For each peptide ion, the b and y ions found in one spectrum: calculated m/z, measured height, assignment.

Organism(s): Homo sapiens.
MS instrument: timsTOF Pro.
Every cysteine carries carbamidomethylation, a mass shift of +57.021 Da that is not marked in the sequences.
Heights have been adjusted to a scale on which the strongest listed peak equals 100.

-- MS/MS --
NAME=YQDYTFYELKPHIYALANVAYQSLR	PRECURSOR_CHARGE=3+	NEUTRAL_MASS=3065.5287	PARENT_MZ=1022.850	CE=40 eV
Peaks
292.1292 [24] "b2"
666.3569 [21] "y5"
671.2672 [20] "b5"
737.3940 [20] "y6"
858.4650 [32] "y15²⁺"
950.5054 [31] "y8"
966.9620 [22] "b15²⁺"
1021.5425 [16] "y9"
1023.5040 [100] "b16²⁺"
1059.0226 [14] "b17²⁺"
1116.0441 [27] "b18²⁺"
1205.6637 [24] "y11"
1249.1655 [22] "y21²⁺"

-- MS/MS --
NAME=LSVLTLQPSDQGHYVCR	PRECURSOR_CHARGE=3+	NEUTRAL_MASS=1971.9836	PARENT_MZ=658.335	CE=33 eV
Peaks
300.1918 [70] "b3"
434.2180 [43] "y3"
597.2814 [22] "y4"
609.7697 [61] "y10²⁺"
627.4076 [49] "b6"
673.7990 [6] "y11²⁺"
730.3410 [100] "y12²⁺"
734.3403 [11] "y5"
791.3617 [39] "y6"
919.4203 [14] "y7"
1121.4792 [23] "y9"
1218.5320 [19] "y10"

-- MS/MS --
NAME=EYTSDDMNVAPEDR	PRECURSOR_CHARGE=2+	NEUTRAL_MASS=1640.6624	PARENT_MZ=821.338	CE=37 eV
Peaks
419.1885 [81] "y3"
516.2413 [54] "y4"
587.2784 [91] "y5"
686.3468 [100] "y6"
711.2468 [58] "b6"
800.3897 [63] "y7"
1046.4572 [57] "y9"
1248.5161 [33] "y11"